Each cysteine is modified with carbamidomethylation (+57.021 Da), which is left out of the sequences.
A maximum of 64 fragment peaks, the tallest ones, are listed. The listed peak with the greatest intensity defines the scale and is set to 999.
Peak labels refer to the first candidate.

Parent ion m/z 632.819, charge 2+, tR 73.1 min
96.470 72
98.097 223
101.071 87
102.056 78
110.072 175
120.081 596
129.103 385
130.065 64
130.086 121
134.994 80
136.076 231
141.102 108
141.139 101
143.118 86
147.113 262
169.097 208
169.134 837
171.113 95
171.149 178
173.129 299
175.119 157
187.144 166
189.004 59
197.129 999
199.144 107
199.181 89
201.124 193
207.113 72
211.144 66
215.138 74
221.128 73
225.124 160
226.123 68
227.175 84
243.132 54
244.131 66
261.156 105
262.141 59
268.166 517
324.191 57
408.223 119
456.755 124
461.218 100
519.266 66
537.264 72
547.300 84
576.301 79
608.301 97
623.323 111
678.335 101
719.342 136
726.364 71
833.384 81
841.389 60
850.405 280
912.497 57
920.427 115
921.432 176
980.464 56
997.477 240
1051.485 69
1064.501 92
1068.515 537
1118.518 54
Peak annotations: 147.113 y1, 261.156 y2, 408.223 y3, 537.264 y4, 608.301 y5, 850.405 y7, 997.477 y8, 1068.515 y9, 197.129 b2, 268.166 b3, 1118.518 b10, 129.103 y1-H2O, 130.086 y1-NH3, 244.131 y2-NH3, 719.342 y6-NH3, 833.384 y7-NH3, 1051.485 y9-NH3, 98.097 a1, 169.134 a2, 101.071 immonium Q, 102.056 immonium E, 120.081 immonium F
Proposed sequence: [Delta:H(2)C(2)]-VAAFNQAEFNK (fairly high, 85%) or something else (very low, 15%)
PTMs: an acetaldehyde adduct on the N-terminus; Theoretical neutral mass: 1263.6248 Da; Matched intensity: 57%; Protein: eEF-1B gamma (WBGene00099931, A0A2A6CSP6); Location: 193-203; Protein's organism: Pristionchus pacificus

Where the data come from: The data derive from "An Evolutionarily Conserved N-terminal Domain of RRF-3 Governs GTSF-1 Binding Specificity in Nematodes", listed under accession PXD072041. The study covers Caenorhabditis briggsae and Pristionchus pacificus. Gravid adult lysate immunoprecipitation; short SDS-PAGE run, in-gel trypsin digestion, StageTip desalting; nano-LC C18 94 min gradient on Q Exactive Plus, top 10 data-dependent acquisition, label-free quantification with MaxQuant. Conditions of this sample: material: whole animals (gravid adults); genotype: wild type; treatment: IgG control (rabbit IgG); time: adult; extract: immunoprecipitation. Protease for the digest: trypsin. The measurements used Q Exactive Plus as the mass spectrometer and HCD for fragmentation.